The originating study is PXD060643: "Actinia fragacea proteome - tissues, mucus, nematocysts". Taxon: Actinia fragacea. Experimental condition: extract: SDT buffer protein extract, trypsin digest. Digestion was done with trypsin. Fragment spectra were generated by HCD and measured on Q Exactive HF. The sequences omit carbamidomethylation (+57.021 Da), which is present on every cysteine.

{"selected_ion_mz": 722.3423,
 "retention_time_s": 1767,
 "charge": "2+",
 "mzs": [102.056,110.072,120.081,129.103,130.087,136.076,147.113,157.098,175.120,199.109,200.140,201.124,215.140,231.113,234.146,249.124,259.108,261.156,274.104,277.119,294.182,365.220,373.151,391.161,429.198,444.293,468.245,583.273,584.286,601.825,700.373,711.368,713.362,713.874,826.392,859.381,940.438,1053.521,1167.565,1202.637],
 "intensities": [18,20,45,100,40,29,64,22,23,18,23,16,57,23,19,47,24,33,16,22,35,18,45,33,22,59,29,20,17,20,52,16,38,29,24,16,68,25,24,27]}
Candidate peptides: unknown